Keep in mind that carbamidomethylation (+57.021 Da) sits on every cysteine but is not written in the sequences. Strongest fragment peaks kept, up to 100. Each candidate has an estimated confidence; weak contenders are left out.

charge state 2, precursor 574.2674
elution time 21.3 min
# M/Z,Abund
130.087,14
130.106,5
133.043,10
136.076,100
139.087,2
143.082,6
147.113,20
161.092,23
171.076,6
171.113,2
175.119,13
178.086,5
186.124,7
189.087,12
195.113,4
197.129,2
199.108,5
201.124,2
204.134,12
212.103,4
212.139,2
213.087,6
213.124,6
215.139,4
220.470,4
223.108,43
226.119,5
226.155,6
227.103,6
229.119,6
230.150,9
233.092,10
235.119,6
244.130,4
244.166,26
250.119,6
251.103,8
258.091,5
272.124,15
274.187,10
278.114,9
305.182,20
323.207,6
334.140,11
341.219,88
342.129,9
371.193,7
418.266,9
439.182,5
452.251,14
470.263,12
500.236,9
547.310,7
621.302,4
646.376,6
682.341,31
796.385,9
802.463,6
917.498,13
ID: TSYNPDEPPK
Match confidence: near certain, 99%
Other candidates: none
Modified residues: none
Elemental formula: C50H74N12O19
Calculated mass: 1146.5193 Da
Intensity explained: 68%
Bonds covered: 7 of 9
From protein: Fibrinogen gamma chain (FGG, F6W2Y1)
Position in protein: 92-101
Order not shown by the fragments: T1-S2, P5-D6
Assignments: 147.11 = y1, 244.17 = y2, 341.22 = y3, 470.26 = y4, 682.34 = y6, 796.39 = y7, 189.09 = b2, 130.09 = y1-NH3, 226.16 = y2-H2O, 323.21 = y3-H2O, 452.25 = y4-H2O, 171.08 = b2-H2O, 334.14 = b3-H2O, 161.09 = a2, 195.11 = PP internal, 199.11 = EP-CO internal, 212.10 = NP internal, 213.09 = PD internal, 223.11 = SY-CO internal, 227.10 = EP internal, 233.09 = SY-H2O internal, 250.12 = YN-CO internal, 251.10 = SY internal, 278.11 = YN internal, 342.13 = PDE internal, 439.18 = PDEP internal, 136.08 = imm(Y)
Apparently also in the isolation window: TKDGVVEITGK, charge 2, m/z 573.82; its peaks: 204.13 = y2, 230.15 = b2, 305.18 = y3, 418.27 = y4, 547.31 = y5, 646.38 = y6, 802.46 = y8, 917.50 = y9

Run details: Sample origin: Equus caballus. The sample: material: synovial fluid; health: osteoarthritis; extract: ProteoMiner low-abundance protein enrichment, on-bead tryptic digest. Proteins were proteolysed with trypsin. The mass spectrometer used for acquisition was Q Exactive.